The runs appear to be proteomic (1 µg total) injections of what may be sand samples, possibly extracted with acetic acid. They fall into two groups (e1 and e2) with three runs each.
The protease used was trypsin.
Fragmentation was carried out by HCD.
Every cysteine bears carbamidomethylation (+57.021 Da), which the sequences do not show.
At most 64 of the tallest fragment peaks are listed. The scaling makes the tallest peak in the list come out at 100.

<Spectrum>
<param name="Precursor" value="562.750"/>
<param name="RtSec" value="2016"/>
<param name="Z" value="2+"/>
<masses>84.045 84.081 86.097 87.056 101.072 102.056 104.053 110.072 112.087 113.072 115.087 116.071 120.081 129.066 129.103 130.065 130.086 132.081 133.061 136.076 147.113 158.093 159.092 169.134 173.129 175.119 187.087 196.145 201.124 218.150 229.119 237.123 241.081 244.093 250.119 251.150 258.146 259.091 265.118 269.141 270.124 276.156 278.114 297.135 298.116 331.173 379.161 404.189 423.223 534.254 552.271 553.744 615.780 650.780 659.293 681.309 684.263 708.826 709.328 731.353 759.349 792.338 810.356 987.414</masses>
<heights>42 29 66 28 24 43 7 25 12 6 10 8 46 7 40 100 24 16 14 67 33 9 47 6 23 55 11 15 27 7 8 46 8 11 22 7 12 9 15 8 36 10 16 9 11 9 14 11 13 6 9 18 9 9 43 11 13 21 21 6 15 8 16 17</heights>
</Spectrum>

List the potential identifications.
QWEEEFEK
P(correct): 0.99

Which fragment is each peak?
147.113 is y1; 276.156 is y2; 423.223 is y3; 552.271 is y4; 681.309 is y5; 810.356 is y6; 129.103 is y1-H2O; 130.086 is y1-NH3; 258.146 is y2-H2O; 534.254 is y4-H2O; 792.338 is y6-H2O; 297.135 is b2-H2O; 298.116 is b2-NH3; 684.263 is b5-H2O; 101.072 is a1; 553.744 is precursor-H2O 2+; 84.045 is imm E-H2O; 84.081 is imm K-NH3; 102.056 is imm E; 120.081 is imm F; 159.092 is imm W

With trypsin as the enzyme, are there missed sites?
No missed cleavages.

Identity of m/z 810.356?
It is y6 at m/z 810.356: the last 6 residues (EEEFEK), charge 1+.